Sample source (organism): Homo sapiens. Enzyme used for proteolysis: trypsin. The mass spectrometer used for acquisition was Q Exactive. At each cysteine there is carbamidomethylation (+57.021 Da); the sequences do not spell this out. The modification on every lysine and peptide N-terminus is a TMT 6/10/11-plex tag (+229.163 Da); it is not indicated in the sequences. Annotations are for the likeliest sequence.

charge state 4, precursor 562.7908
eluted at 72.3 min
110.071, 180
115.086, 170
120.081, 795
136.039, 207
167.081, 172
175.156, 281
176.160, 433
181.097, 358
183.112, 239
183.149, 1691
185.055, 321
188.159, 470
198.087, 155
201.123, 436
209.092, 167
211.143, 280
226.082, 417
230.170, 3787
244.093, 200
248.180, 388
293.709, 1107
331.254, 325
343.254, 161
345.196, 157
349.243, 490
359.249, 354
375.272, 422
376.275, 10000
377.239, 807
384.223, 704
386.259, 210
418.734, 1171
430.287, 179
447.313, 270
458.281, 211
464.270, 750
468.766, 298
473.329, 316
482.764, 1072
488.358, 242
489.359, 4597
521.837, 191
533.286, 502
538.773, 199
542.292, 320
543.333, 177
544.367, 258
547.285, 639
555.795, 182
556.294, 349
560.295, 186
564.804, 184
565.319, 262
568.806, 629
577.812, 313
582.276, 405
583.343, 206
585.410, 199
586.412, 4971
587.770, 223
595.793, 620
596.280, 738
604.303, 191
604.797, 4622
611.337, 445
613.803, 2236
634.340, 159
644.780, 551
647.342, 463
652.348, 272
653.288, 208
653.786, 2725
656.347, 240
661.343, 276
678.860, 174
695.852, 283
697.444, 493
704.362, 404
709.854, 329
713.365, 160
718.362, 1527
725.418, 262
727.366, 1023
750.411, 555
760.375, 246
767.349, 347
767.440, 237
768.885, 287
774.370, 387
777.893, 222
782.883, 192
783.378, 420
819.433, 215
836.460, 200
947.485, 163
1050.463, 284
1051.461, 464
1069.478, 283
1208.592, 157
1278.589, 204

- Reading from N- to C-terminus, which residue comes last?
  Lysine, K.

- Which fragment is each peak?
  376.275 y1+; 489.359 y2+; 586.412 y3+; 293.709 y3++; 377.239 b1+; 464.270 b2+; 611.337 b3+; 767.440 b4+; 384.223 b4++; 653.786 b8++; 767.349 b10++; 359.249 y1-NH3+; 697.444 y4-H2O+; 750.411 b4-NH3+; 836.460 b5-H3PO4+; 418.734 b5-H3PO4++; 482.764 b6-H3PO4++; 547.285 b7-H3PO4++; 1208.592 b8-H3PO4+; 604.797 b8-H3PO4++; 644.780 b8-H2O++; 661.343 b9-H3PO4++; 718.362 b10-H3PO4++; 782.883 b11-H3PO4++; 349.243 a1+; 583.343 a3+; 183.149 int PI-CO; 211.143 int PI; 226.082 int NE-H2O; 244.093 int NE; 120.081 imm F; 230.170 intact tag

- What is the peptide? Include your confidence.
  FSFRS[+79.9663]QEDLNEPIK
Confidence in the match: confident, 99%
Close rivals: none found

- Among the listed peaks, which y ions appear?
  y1, y2 and y3.